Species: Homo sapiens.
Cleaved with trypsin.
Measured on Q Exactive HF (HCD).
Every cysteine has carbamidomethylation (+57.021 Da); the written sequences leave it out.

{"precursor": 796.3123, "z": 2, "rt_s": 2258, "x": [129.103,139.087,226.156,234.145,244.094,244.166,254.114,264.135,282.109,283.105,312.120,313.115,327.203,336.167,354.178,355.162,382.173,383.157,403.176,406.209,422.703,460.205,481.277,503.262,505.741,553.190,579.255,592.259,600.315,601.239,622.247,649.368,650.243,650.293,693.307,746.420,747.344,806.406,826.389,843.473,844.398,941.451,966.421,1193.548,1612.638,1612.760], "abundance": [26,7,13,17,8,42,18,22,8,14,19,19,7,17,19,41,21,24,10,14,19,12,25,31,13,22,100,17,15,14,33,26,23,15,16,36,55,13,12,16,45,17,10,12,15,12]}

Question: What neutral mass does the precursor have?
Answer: The neutral mass is 1590.610 Da, from (m/z − 1.00728) × 2.

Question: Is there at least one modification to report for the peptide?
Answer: Yes, it bears cyclisation to pyroglutamate on the N-terminus, phosphorylation on S6 and phosphorylation on T13.

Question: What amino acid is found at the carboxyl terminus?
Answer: K, lysine.

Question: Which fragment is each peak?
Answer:
- y1-H2O, 129.103
- y2-H2O, 226.156
- int. AGD, 244.094
- y2, 244.166
- b3, 312.120
- y3-H3PO4, 327.203
- y8^2, 422.703
- y5-H3PO4, 481.277
- y10-H3PO4^2, 505.741
- b6-H3PO4, 553.190
- y5, 579.255
- int. PPAPGT[+79.9663], 601.239
- y7-H3PO4, 649.368
- b7-H3PO4, 650.243
- y6, 650.293
- y8-H3PO4, 746.420
- y7, 747.344
- y8-H2O, 826.389
- y9-H3PO4, 843.473
- y8, 844.398
- y9, 941.451

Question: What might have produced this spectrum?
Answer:
* [-17.0265]-QEAGDS[+79.9663]PPPAPGT[+79.9663]PK, firm

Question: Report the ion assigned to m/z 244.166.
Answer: The ion y2 accounts for m/z 244.166: the last 2 residues (PK), charge 1+.